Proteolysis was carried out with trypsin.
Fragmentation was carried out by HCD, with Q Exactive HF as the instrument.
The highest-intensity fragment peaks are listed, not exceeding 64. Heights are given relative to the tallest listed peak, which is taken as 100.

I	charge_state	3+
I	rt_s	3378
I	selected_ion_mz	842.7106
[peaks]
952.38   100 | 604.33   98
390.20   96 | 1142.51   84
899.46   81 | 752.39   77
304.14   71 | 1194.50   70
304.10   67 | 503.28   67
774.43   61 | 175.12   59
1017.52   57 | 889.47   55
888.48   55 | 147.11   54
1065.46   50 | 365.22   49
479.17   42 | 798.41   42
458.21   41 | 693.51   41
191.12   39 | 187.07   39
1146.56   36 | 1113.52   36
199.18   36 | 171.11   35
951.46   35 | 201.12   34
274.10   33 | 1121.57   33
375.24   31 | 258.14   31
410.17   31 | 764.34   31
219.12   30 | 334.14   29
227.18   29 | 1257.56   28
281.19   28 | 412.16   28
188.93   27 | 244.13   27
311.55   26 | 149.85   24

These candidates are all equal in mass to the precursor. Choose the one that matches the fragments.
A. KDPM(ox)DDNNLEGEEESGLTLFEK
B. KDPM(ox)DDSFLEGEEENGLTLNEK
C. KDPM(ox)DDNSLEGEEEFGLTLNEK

Which one? B, KDPM(ox)DDSFLEGEEENGLTLNEK. Looking at matched b and y ions, we get 2 for A, 12 for B and 6 for C.

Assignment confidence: confident
Fragment assignments: 147.11 is y1; 244.13 is b2; 258.14 is y2-H2O; 390.20 is y3; 503.28 is y4; 604.33 is y5; 774.43 is y7; 888.48 is y8; 889.47 is y8 isotope; 952.38 is b8; 1017.52 is y9; 1065.46 is b9; 1146.56 is y10; 1194.50 is b10